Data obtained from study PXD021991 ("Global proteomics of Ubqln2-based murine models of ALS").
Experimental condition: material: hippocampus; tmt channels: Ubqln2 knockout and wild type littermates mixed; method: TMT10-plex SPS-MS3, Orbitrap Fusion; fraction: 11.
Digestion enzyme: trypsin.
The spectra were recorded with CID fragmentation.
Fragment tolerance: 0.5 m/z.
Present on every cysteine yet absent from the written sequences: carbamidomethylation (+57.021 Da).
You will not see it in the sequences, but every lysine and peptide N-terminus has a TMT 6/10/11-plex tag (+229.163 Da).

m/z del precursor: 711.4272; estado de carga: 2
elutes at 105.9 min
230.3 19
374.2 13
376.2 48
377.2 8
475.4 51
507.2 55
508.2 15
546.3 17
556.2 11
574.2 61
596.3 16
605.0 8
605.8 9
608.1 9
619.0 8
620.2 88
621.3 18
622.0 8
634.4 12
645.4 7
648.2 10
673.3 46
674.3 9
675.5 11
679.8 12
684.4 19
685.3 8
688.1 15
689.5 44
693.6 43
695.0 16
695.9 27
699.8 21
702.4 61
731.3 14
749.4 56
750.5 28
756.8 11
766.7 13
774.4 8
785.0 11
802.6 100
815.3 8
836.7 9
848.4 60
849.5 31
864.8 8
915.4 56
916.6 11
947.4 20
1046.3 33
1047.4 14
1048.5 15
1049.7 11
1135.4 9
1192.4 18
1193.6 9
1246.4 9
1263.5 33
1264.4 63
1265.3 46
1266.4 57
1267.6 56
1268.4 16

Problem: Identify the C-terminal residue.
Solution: Lysine, symbol K.

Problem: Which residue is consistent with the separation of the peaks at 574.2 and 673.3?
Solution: It works out to 99.1, which fits valine (V) (residue mass 99.1).

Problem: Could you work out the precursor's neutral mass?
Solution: Multiplying (m/z − 1.00728) by 2 gives a neutral mass of 1420.840 Da.

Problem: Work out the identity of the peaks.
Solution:
m/z 374.2: b2
m/z 376.2: y1
m/z 377.2: y1 13C
m/z 507.2: y2
m/z 508.2: y2 13C
m/z 556.2: b4-H2O
m/z 574.2: b4
m/z 620.2: y3
m/z 621.3: y3 13C
m/z 645.4: a5
m/z 673.3: b5
m/z 674.3: b5 13C
m/z 702.4: precursor-H2O²⁺
m/z 731.3: y4-H2O
m/z 749.4: y4
m/z 750.5: y4 13C
m/z 848.4: y5
m/z 849.5: y5 13C
m/z 915.4: b7
m/z 916.6: b7 13C
m/z 947.4: y6
m/z 1046.3: b8
m/z 1047.4: b8 13C
m/z 1048.5: y7
m/z 1049.7: y7 13C
m/z 1135.4: y8

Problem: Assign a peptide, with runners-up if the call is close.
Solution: GSTVVELMK - very strong, 99%